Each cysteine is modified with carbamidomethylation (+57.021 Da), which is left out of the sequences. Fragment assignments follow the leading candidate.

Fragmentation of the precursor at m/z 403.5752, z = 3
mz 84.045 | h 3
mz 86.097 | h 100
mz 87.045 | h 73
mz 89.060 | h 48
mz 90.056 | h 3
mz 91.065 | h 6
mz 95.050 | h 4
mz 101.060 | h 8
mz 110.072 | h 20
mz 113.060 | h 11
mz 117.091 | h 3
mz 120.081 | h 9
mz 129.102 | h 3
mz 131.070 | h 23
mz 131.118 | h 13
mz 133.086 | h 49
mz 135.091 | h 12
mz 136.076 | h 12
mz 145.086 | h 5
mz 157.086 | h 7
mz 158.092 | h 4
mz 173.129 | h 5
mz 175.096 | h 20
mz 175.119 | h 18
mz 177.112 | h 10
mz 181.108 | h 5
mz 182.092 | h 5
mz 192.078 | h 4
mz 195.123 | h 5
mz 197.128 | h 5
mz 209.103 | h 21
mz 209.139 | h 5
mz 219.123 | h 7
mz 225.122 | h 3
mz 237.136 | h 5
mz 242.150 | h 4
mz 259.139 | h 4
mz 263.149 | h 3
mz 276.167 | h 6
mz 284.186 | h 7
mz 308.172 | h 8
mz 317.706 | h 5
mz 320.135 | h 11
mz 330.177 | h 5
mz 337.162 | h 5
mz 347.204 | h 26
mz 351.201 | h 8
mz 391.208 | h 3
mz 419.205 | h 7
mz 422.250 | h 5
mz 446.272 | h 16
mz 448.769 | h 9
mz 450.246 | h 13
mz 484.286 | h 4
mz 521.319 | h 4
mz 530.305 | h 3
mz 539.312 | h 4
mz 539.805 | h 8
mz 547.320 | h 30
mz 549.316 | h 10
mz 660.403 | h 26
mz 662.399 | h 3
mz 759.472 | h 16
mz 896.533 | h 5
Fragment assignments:
| m/z | ion |
|---|---|
| 86.10 | Imm-L/I |
| 547.32 | y5 |
| 660.40 | y6 |
| 347.20 | y3 |
| 209.10 | internal-AH |
| 110.07 | Imm-H |
| 175.12 | y1 |
| 446.27 | y4 |
| 759.47 | y7 |
| 450.25 | b4 |
| 549.32 | b5 |
| 448.77 | y8^2 |
| 308.17 | internal-AHV |
| 539.81 | y10-NH3^2 |
| 276.17 | y2 |
| 209.14 | internal-HV-CO |
| 181.11 | internal-AH-CO |
| 337.16 | internal-QAH |
| 330.18 | y3-NH3 |
| 237.14 | internal-HV |
| 422.25 | a4 |
| 896.53 | y8 |
| 242.15 | b2 |
| 259.14 | y2-NH3 |
| 158.09 | y1-NH3 |
| 521.32 | a5 |
| 539.31 | y10-H2O^2 |
| 484.29 | y9^2 |
| 225.12 | b2-NH3 |
| 662.40 | b6 |
| 84.05 | Imm-Q-NH3 |
Shortlist:
- LQAHVLTVATR, very high
Modified residues: none
Formula: C53H93N17O15
Calculated monoisotopic mass: 1207.7037 Da
Protein match: Uncharacterized protein (MXAN_4181, Q1D4R7)
Measured neutral mass: 1207.704 Da

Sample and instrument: Species sampled: Myxococcus xanthus DK 1622. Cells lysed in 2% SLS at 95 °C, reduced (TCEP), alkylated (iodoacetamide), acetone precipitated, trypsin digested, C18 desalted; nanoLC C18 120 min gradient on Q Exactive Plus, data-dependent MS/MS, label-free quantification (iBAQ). The sample: strain: DK1622 derivative. The digest was prepared with trypsin.